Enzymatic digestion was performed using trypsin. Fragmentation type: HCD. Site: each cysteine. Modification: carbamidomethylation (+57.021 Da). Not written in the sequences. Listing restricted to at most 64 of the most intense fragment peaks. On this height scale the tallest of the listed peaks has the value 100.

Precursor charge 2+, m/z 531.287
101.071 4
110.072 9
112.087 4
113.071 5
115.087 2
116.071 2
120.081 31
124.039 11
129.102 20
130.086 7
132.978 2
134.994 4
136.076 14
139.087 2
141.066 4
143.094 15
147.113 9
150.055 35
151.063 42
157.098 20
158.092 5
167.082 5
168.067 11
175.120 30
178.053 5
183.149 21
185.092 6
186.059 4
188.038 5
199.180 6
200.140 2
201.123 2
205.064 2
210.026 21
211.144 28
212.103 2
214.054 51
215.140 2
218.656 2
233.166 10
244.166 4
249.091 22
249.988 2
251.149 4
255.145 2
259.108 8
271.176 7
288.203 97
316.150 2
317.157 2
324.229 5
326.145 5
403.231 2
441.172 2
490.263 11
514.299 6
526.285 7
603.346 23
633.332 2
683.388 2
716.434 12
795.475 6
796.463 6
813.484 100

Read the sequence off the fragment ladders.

The precursor m/z of 531.287 at charge 2+ translates to a neutral mass of 1060.559 Da.

y ladder from the C-terminus, baseline water + proton = 19.018:
y1 175.120: +156.102 = R
y2 288.203: +113.083 = L/I
y3 403.231: +115.028 = D
y4 490.263: +87.032 = S
y5 603.346: +113.083 = L/I
y6 716.434: +113.088 = L/I
y7 813.484: +97.050 = P
What remains between the final y ion and the whole peptide (MH+)? 248.08 = a mass that would fit M(+15.99) + T

Result: <248.08>PLLSDLR, incomplete where a mass is shown. Read L as L or I.

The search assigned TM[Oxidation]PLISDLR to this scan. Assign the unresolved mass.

- TM[Oxidation]: calculated 248.083, observed 248.08
Its calculated mass is 1060.559 Da, and the precursor gives 1060.559.

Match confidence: almost certain, 99%
Annotation:
* 175.120 = y1
* 288.203 = y2
* 403.231 = y3
* 490.263 = y4
* 603.346 = y5
* 716.434 = y6
* 813.484 = y7
* 249.091 = b2
* 158.092 = y1-NH3
* 271.176 = y2-NH3
* 795.475 = y7-H2O
* 796.463 = y7-NH3
* 185.092 = b2-CH4SO
* 183.149 = internal PL-CO
* 201.123 = internal IS
* 211.144 = internal PL
* 316.150 = internal ISD
* 324.229 = internal PLI
* 526.285 = internal PLISD
* 112.087 = immonium R-NH3